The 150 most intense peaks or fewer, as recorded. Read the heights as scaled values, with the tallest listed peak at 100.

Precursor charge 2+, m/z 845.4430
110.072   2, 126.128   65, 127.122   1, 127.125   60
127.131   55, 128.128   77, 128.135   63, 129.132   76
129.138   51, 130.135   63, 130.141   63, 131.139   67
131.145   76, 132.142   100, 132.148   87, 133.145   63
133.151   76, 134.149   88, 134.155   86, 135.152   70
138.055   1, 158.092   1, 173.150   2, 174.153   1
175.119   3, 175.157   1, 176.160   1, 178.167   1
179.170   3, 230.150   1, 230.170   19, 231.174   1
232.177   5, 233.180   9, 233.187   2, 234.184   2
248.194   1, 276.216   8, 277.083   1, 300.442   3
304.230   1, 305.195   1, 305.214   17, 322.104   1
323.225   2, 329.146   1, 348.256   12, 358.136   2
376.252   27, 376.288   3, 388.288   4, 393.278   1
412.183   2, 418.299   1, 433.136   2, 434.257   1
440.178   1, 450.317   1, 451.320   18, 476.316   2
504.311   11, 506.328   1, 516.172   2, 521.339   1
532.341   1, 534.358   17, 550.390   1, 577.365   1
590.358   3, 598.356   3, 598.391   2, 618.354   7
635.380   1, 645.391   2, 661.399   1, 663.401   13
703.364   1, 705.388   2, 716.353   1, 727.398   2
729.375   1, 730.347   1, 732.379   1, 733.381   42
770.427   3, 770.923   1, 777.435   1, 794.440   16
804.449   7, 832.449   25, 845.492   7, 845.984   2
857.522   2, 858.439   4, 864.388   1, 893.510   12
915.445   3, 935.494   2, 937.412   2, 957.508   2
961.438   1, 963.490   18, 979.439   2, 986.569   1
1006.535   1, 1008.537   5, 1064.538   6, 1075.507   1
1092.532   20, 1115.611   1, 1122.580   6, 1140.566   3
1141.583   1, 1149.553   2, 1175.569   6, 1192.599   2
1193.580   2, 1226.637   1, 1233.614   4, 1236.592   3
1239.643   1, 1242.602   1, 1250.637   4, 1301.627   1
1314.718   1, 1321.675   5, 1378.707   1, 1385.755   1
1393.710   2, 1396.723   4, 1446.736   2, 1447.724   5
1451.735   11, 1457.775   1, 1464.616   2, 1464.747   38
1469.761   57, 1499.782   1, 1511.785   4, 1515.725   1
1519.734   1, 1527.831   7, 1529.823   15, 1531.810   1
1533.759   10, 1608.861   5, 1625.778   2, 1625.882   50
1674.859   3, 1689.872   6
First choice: (tmtpro)-AQNDVMEM(ox)K(tmtpro)
Confidence: 99%
Mods: a TMTpro tag on the N-terminus, oxidation on M8 and a TMTpro tag on K9; Molecular formula: C58[13C]14H122N14[15N]4O23S2; Precursor error: -0.5 ppm; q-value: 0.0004; Measured neutral mass: 1688.871 Da
Labelled peaks: 126.128 tag reporter, 127.122 tag reporter, 127.125 tag reporter, 127.131 tag reporter, 128.128 tag reporter, 128.135 tag reporter, 129.132 tag reporter, 129.138 tag reporter, 130.135 tag reporter, 130.141 tag reporter, 131.139 tag reporter, 131.145 tag reporter, 132.142 tag reporter, 132.148 tag reporter, 133.145 tag reporter, 133.151 tag reporter, 134.149 tag reporter, 134.155 tag reporter, 135.152 tag reporter, 305.214 cleaved tag, 329.146 int. NDV, 348.256 a1, 358.136 int. QND, 376.252 b1, 451.320 y1, 476.316 a2, 504.311 b2, 534.358 y2-CH4SO, 590.358 a3, 598.356 y2, 618.354 b3, 663.401 y3-CH4SO, 705.388 a4, 716.353 b4-NH3, 727.398 y3, 733.381 b4, 794.440 y4-CH4SO, 804.449 a5, 832.449 b5, 858.439 y4, 893.510 y5-CH4SO, 935.494 a6, 957.508 y5, 963.490 b6, 1008.537 y6-CH4SO, 1064.538 a7, 1075.507 b7-NH3, 1092.532 b7, 1122.580 y7-CH4SO, 1175.569 b8-CH4SO, 1250.637 y8-CH4SO, 1689.872 precursor

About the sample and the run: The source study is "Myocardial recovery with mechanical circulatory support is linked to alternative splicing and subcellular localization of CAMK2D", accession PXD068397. In terms of species, the sample is from Homo sapiens. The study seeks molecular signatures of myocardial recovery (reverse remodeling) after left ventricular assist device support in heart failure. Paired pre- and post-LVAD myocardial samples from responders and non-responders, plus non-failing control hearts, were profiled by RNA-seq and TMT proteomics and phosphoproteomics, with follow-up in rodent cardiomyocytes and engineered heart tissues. The proteins were cleaved with trypsin. Data were collected on Q Exactive HF-X. Fragments with a clear isotope pattern were recalculated as singly charged ions.